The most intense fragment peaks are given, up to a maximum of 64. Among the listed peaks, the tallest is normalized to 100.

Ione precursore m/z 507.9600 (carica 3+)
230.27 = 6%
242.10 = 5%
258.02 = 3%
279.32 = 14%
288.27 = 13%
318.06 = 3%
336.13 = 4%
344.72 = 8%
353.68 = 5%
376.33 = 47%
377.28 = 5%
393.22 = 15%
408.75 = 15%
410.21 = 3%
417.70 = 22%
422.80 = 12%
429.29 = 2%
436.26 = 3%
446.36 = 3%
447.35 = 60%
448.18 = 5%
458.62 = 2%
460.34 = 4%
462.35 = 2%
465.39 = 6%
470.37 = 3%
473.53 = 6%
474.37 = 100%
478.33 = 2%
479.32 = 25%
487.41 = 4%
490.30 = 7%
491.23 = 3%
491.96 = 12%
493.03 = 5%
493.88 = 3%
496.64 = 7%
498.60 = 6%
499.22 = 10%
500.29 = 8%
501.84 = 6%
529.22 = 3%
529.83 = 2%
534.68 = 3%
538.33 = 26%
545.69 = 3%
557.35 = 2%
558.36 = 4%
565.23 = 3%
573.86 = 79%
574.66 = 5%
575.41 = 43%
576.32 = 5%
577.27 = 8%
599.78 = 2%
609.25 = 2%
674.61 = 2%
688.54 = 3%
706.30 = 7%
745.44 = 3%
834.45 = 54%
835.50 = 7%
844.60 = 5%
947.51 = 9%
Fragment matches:
376.33,y1
447.35,y2
575.41,y3
288.27,y3 2+
688.54,y4
577.27,b3
706.30,b4
353.68,b4 2+
834.45,b5
417.70,b5 2+
947.51,b6
474.37,b6 2+
573.86,b8 2+
429.29,y2-H2O
557.35,y3-H2O
558.36,y3-NH3
408.75,y5 2+ or b5-H2O 2+
377.28,y1 13C
448.18,y2 13C
576.32,y3 13C
835.50,b5 13C
What it could be:
1. (tmt)-EAFEQLQAK(tmt): very high
PTMs: a TMT 6/10/11-plex tag on the N-terminus and a TMT 6/10/11-plex tag on K9 | Formula: C63[13C]8H114N14[15N]2O20 | Calculated mass: 1520.8604 Da | Error: -1.5 ppm | Bonds covered: 6 of 8 | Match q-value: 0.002 | Protein match: Outer kinetochore KNL1 complex subunit ZWINT (ZWINT, O95229) | Protein positions: 133-141 | Species: Homo sapiens | Precursor neutral mass: 1520.858 Da

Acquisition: Material from Homo sapiens was analysed. Experimental condition: fraction: 2. The protease here was trypsin. MS/MS on Orbitrap Fusion Lumos, fragmentation by CID. Fragment tolerance: 0.5 m/z.